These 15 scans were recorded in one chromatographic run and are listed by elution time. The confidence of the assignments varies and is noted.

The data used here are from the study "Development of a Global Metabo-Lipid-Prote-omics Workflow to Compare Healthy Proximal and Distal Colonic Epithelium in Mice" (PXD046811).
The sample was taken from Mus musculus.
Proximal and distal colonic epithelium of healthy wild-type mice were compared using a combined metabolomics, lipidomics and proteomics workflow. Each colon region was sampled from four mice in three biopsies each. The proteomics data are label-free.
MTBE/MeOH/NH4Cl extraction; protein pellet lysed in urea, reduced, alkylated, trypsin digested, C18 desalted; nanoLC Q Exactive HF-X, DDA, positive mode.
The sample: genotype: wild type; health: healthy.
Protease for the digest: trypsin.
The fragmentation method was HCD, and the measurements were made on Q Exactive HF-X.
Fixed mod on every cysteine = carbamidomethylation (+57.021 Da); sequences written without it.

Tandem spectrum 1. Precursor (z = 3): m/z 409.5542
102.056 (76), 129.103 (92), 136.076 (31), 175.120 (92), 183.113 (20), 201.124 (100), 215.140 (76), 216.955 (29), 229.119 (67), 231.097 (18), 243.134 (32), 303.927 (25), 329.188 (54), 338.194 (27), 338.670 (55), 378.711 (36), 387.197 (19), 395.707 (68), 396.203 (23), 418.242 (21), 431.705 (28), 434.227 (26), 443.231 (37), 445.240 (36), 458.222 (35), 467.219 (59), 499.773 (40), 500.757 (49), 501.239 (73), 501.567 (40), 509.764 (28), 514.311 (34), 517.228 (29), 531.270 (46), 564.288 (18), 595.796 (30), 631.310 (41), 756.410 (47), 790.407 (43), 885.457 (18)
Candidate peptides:
1) VELEGGQGPGKR: 0.99
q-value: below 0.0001
Annotation:
201.124,a2
175.120,y1
102.056,immonium E
229.119,b2
756.410,y8
499.773,y10^2
443.231,y9^2
378.711,y8^2
514.311,y5
434.227,y9-18^2
885.457,y9

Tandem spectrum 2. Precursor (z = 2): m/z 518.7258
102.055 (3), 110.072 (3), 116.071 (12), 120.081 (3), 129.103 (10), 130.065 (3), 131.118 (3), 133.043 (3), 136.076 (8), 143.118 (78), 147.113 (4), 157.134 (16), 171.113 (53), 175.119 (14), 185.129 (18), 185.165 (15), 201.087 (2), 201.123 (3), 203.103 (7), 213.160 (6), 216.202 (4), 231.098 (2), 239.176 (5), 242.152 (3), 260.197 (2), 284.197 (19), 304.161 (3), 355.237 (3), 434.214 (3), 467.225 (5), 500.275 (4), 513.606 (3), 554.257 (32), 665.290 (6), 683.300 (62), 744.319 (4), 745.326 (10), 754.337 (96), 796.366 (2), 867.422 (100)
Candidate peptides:
1) TEDKWTCP: 0.90
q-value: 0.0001
Annotation:
116.071,y1
203.103,a2
744.319,b6-17
133.043,immonium C(cam)
102.055,immonium E
231.098,b2
Probable co-eluting peptide: AVLAESYER, charge 2, m/z 519.27; its peaks: b2 171.113, y1 175.119, b3 284.197, y2 304.161, b4 355.237, y3 467.225, y4 554.257, y5 683.300, y6 754.337, y7 867.422

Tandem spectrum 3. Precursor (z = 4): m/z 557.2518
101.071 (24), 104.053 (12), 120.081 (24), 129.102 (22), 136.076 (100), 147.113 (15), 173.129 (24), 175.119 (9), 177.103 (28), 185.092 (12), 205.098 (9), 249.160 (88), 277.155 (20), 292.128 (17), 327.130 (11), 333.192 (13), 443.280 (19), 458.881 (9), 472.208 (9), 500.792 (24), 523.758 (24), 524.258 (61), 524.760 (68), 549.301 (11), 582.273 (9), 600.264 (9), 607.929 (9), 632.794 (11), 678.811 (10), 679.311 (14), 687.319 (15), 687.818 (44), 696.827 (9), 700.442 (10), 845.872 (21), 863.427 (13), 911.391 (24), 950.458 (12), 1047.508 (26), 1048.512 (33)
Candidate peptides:
1) GFTVMNENERYDAVQHCR: 0.90
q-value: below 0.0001
Annotation:
136.076,immonium Y
177.103,a2
101.071,immonium Q
911.391,y14^2
120.081,immonium F
845.872,y13^2
104.053,immonium M
607.929,y14^3
600.264,y4
472.208,y3
205.098,b2
175.119,y1

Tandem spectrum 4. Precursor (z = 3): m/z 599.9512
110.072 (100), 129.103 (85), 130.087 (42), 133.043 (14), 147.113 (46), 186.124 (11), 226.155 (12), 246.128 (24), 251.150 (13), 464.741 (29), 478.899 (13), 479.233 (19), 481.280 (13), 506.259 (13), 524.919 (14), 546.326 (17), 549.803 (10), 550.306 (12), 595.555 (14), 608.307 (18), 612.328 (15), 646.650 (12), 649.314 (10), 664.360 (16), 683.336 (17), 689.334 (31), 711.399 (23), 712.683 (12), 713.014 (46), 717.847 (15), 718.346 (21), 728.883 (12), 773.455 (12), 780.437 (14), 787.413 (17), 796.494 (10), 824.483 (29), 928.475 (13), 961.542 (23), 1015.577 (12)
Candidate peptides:
1) CLELGHTGEAGPQAMAR: 0.60
2) DPHCRDEMAAARGALK: 0.15
3) something else: 0.25
Annotation under the best match:
110.072,immonium H
689.334,y14-18^2
246.128,a2
133.043,a1

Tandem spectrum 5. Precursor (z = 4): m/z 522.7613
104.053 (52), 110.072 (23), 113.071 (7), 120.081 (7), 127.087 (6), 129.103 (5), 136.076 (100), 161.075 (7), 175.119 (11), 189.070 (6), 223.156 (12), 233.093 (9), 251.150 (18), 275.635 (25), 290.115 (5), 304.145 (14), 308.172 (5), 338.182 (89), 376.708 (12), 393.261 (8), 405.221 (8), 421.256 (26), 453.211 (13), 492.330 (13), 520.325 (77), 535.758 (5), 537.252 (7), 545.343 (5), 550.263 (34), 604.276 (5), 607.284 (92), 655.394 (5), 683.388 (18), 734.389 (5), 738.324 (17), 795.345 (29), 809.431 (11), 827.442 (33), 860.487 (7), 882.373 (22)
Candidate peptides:
1) RANDADKAPMHFMVDTLR: 0.60
2) something else: 0.40
Annotation:
104.053,immonium M
110.072,immonium H
175.119,y1
120.081,immonium F
734.389,y6
535.758,b10^2
604.276,b11^2
Probable co-eluting peptide: HIGLVYSGMGPDYR, charge 3, m/z 522.26; its peaks: b2 251.150, b3 308.172, y2 338.182, b4 421.256, y3 453.211, b5 520.325, y4 550.263, y5 607.284, b6 683.388, y6 738.324, y7 795.345, b8 827.442, y8 882.373

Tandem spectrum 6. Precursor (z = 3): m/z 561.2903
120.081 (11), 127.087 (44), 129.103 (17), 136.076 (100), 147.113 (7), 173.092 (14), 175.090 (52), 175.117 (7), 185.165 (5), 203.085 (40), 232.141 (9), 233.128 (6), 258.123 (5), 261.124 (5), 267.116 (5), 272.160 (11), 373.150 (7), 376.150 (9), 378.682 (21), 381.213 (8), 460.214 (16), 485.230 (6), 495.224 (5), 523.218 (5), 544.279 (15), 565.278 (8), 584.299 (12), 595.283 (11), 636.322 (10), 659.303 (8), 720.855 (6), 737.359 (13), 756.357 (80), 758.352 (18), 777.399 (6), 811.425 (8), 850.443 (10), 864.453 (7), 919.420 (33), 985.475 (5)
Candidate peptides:
1) RAPCVLNIYYEQR: 0.99
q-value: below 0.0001
Annotation:
136.076,immonium Y
758.352,y5
584.299,b5
595.283,y4
811.425,b7
175.117,y1
485.230,b4
985.475,y7
Probable co-eluting peptide: AMYPDYFSK, charge 2, m/z 561.25; its peaks: y1 147.113, b2 203.085, y3 381.213, y4 544.279, y5 659.303, y6 756.357, y7 919.420

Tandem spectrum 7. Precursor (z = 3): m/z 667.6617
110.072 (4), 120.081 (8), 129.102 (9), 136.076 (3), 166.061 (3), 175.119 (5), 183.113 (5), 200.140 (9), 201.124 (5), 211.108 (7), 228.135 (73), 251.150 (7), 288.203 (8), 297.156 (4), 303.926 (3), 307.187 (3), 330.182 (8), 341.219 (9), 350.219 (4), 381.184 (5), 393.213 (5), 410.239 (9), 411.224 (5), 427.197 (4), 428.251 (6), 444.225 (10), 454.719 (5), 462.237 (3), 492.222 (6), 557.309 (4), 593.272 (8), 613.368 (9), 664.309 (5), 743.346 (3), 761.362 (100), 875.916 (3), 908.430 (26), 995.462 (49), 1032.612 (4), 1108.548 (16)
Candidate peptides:
1) IHVLSGYLMCSHAEDLR: 0.90
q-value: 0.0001
Annotation:
288.203,y2
251.150,b2
175.119,y1
350.219,b3
110.072,immonium H
136.076,immonium Y
875.916,y15^2
Probable co-eluting peptide: LNISFPATGCQK, charge 2, m/z 668.34; its peaks: b2 228.135, b3 341.219, b4 428.251, y4 492.222, y5 593.272, y6 664.309, y7 761.362, y8 908.430, y9 995.462, y10 1108.548

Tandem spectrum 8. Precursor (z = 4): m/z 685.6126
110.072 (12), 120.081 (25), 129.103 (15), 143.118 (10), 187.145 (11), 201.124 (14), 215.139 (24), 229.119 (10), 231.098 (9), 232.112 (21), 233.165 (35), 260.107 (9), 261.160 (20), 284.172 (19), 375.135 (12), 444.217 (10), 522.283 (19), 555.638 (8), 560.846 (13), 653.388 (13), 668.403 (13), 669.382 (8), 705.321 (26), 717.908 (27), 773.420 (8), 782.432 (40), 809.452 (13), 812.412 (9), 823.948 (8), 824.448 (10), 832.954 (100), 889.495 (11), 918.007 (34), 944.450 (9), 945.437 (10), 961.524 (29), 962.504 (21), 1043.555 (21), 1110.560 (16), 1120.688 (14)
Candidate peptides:
1) IFNSGADLSGITEENAPLKLSQAVHK: 0.90
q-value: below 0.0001
Annotation:
832.954,y15^2
782.432,y14^2
233.165,a2
918.007,y17^2
961.524,y18^2
717.908,y13^2
705.321,b7
120.081,immonium F
215.139,internal-IT
261.160,b2
284.172,y2
129.103,y1-18
201.124,internal-LS
1120.688,y10
560.846,y10^2
653.388,y12^2
110.072,immonium H
889.495,y16^2
187.145,internal-IT-28
945.437,b10-17
229.119,internal-DL
824.448,y15-18^2 M+1
231.098,internal-TE
944.450,b10-18
773.420,y14-18^2
555.638,y15^3
823.948,y15-18^2

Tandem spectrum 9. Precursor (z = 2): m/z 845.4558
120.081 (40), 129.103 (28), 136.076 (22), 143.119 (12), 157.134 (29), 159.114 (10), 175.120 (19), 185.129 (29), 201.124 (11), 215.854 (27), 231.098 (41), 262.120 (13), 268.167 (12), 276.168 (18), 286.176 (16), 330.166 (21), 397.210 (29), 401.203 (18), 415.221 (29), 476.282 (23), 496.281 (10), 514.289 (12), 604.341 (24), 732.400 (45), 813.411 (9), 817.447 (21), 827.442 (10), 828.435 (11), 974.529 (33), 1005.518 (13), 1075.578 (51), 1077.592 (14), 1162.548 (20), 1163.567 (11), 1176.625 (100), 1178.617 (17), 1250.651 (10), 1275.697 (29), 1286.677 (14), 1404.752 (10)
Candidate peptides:
1) AITEVTTELQQSLTR: 0.99
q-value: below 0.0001
Annotation:
1176.625,y10
1075.578,y9
732.400,y6
231.098,internal-TE
974.529,y8
157.134,a2
415.221,b4
397.210,b4-18
185.129,b2
1275.697,y11
604.341,y5
476.282,y4
330.166,internal-TEV
175.120,y1
276.168,y2
286.176,b3
268.167,b3-18
514.289,b5
201.124,internal-VT
1404.752,y12
496.281,b5-18

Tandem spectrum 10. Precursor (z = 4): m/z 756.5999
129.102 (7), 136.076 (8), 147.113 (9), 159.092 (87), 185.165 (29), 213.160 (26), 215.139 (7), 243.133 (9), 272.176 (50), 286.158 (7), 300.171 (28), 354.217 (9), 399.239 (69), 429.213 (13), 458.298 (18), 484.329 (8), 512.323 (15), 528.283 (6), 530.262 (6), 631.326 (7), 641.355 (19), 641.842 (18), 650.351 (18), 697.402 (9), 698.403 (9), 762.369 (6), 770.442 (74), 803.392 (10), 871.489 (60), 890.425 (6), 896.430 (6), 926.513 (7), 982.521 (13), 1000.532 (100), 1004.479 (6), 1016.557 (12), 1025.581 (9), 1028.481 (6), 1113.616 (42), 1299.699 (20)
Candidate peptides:
1) QQREEMDLMAWGVDAGSVEQHINSHR: 0.60
2) something else: 0.40
Annotation:
159.092,immonium W
803.392,y15^2
896.430,y16^2

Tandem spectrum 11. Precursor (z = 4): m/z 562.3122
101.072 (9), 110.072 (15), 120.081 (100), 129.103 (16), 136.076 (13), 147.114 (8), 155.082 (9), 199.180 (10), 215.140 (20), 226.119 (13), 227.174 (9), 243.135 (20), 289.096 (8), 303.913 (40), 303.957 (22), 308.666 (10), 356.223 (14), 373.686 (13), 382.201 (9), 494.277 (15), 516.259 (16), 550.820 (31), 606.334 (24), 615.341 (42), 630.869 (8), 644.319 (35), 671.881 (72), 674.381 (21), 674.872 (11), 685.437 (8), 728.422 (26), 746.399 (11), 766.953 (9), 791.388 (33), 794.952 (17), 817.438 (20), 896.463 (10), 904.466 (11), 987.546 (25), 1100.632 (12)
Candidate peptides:
1) KNICQFLIEIGLAKDDQLK: 0.99
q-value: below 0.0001
Annotation:
120.081,immonium F
671.881,y12^2
615.341,y11^2
644.319,b5
791.388,b6
550.820,y10^2
728.422,y13^2
987.546,y9
606.334,y11-18^2
817.438,y7
243.135,y4-18^2
129.103,y1-18
516.259,b4
494.277,y9^2
356.223,b3
226.119,b2-17
1100.632,y10
746.399,y6
904.466,b7
199.180,internal-LI-28
101.072,immonium Q
227.174,internal-LI
147.114,y1
289.096,internal-CQ

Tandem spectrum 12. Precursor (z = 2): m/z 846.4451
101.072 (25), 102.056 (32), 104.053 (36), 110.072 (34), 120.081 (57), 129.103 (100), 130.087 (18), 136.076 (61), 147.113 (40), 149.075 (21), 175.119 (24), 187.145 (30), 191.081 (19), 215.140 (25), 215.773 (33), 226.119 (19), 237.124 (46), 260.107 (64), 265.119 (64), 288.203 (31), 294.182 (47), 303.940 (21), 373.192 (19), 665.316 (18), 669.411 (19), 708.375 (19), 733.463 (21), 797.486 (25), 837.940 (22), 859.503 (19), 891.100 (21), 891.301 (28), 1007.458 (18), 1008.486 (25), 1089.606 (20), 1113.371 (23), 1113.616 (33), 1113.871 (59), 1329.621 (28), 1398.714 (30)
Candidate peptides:
1) RFITLIDNFYDFK: 0.90
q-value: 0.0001
Annotation:
129.103,y1-18
136.076,immonium Y
120.081,immonium F
294.182,y2
147.113,y1
1398.714,b11
837.940,p-17^2
859.503,b7
130.087,y1-17

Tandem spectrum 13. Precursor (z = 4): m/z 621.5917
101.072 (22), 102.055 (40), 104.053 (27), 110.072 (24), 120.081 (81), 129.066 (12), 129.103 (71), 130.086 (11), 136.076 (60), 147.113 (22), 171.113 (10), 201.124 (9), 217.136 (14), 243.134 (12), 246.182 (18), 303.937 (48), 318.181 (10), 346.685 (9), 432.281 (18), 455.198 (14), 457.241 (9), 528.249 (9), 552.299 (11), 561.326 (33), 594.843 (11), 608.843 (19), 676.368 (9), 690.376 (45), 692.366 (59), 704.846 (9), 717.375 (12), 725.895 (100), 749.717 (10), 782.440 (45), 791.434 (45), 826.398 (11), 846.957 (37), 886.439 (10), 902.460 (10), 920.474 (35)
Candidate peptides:
1) KVNDKNPHVALYALEVMESVVK: 0.99
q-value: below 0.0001
Annotation:
725.895,b13^2
129.103,y1-18
136.076,immonium Y
692.366,y6
782.440,b14^2
690.376,b12^2
791.434,y7
102.055,immonium E
846.957,b15^2
920.474,y8
561.326,y5
104.053,immonium M
110.072,immonium H
147.113,y1
608.843,b11^2
246.182,y2
432.281,y4
717.375,b13-17^2
243.134,internal-LE
130.086,y1-17
552.299,b10^2
902.460,y8-18
171.113,internal-VA
676.368,y18^3
346.685,y6^2
457.241,b4

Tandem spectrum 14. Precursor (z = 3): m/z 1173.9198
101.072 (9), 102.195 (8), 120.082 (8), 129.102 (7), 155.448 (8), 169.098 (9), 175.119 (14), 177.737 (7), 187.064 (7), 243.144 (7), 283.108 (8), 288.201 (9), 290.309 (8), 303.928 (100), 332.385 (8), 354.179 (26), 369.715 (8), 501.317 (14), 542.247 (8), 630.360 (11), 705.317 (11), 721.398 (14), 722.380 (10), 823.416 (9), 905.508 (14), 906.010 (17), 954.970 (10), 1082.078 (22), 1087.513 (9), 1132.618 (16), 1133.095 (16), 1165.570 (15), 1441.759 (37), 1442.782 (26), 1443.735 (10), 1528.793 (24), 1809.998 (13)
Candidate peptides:
1) GENQLYCYEVTPQQPALSPVTQCILENVLR: 0.90
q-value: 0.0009
Annotation:
1441.759,y12
354.179,internal-PQQ
1528.793,y13
1082.078,y19^2
906.010,y16^2 M+1
1132.618,y20^2
721.398,y12^2
175.119,y1
501.317,y4
905.508,y16^2
1809.998,y16
630.360,y5
705.317,b6
288.201,y2
101.072,immonium Q
283.108,b3-18
542.247,b5

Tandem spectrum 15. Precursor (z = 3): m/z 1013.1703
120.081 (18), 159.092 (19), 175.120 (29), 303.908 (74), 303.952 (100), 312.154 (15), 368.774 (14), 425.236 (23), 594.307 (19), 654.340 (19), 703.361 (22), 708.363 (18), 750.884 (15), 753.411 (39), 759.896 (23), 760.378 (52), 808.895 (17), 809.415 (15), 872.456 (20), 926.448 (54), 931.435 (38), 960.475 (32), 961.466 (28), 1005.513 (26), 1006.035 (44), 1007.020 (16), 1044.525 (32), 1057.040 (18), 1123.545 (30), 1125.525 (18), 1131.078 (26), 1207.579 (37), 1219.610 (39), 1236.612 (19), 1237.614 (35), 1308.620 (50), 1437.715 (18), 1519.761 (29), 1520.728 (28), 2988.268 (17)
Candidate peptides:
1) SYAFRGPFPPVWNPITYLDNNNLWR: 0.90
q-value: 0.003
Annotation:
926.448,b8
760.378,b13^2
1308.620,y10
1219.610,b11
931.435,y7
1207.579,y9
1044.525,y8
1519.761,b13
175.120,y1
1005.513,b9-18
759.896,y12^2
703.361,b12^2
159.092,immonium W
120.081,immonium F
808.895,b14^2
750.884,y12-18^2